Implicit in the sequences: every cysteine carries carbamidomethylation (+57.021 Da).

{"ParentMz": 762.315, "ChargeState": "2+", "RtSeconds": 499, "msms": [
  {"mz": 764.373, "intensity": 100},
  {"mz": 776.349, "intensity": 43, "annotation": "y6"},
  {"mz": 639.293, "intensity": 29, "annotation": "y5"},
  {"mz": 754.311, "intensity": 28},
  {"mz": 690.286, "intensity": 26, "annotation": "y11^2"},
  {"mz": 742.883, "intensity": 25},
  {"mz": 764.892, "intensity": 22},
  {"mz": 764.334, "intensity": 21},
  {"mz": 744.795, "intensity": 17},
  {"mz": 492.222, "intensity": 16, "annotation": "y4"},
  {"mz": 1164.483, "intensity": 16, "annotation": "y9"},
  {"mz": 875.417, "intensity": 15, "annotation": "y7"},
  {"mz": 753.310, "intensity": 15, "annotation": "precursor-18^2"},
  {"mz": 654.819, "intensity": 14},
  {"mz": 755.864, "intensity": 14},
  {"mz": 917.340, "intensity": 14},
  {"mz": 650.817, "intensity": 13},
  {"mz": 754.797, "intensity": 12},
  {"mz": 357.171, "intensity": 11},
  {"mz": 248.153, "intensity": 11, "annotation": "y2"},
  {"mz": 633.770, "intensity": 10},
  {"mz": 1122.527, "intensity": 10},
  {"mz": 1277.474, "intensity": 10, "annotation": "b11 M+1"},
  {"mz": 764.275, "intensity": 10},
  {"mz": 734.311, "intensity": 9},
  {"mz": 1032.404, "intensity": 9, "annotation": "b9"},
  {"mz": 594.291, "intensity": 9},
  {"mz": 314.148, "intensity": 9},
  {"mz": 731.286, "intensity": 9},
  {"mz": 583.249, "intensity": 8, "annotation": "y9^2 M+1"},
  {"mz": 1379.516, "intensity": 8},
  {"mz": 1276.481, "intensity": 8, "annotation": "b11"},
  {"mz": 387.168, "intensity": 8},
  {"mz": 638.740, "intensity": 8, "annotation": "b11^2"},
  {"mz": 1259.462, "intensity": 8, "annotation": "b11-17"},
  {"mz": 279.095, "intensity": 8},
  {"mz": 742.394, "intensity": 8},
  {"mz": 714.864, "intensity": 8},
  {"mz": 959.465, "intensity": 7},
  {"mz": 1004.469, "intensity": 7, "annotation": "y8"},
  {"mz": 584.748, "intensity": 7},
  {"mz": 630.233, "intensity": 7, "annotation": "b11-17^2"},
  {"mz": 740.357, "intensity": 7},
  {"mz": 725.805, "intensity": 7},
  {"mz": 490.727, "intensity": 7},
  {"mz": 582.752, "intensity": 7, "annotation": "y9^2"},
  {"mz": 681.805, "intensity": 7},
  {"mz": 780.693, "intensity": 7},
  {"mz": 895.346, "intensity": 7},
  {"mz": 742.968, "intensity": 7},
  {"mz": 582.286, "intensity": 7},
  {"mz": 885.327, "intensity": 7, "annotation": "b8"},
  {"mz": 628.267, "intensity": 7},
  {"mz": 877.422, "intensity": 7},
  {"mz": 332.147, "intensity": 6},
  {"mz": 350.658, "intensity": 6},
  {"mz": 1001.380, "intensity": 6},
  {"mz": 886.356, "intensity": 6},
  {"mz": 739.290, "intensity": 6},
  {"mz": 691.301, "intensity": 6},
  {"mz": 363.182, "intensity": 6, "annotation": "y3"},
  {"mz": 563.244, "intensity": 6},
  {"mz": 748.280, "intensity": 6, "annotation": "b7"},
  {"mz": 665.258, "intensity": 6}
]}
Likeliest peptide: GSNTCEVHFEN[Deamidated]TK 99%
PTMs: deamidation on N11
Formula: C62H94N18O25S
Calculated mass: 1522.6358 Da
Share of listed intensity explained: 33%
Bond coverage: 9 of 12
Neutral mass: 1522.615 Da
Order not fixed by the main ion series: G1-S2, N3-T4, T12-K13

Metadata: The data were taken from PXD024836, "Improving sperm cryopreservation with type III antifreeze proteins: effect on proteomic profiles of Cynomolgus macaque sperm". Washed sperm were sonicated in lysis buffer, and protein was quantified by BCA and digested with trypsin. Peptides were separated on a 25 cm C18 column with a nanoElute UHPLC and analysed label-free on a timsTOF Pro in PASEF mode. Experimental condition: organism: Macaca fascicularis; material: sperm. Enzymatic digestion was performed using trypsin. Instrument used: timsTOF Pro.